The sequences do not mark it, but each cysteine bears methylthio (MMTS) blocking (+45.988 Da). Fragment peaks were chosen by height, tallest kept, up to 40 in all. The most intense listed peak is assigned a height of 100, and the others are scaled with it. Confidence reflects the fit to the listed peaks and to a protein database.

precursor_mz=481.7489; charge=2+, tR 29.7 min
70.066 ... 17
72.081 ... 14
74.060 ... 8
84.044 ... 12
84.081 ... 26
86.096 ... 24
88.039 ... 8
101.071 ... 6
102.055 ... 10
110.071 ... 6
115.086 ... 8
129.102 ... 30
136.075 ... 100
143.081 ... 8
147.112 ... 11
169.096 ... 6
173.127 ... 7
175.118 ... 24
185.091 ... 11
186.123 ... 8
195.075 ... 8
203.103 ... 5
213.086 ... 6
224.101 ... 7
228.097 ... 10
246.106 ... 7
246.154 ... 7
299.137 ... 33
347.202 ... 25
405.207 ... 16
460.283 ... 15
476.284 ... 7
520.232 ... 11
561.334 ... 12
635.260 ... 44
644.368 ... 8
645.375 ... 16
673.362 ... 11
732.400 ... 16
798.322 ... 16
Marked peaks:
y1 +R 175.118
y2 +A 246.154
y3 +T 347.202
y4 +L 460.283
y5 +T 561.334
y7 +GN 732.400
b2-H2O 213.086
a1 102.055
a2 203.103
Imm-T 74.060
Imm-E-H2O 84.044
Imm-L/I 86.096
Candidate sequences:
  ETGNTLTAR: firm, 99%
Molecular formula: C38H67N13O16; Theoretical neutral mass: 961.4829 Da; Precursor error: +0.4 ppm; Share of listed intensity explained: 26%; Bonds covered: 6 of 8; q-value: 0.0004; Protein's organism: Saccharomyces cerevisiae; Precursor neutral mass: 961.483 Da

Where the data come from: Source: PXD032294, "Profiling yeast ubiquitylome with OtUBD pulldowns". Species: Saccharomyces cerevisiae. Sample details: material: whole cell lysate, affinity pulldown eluate; medium: YPD; time: mid-exponential phase. Proteolytic enzyme: trypsin. The mass spectrometer was Q Exactive.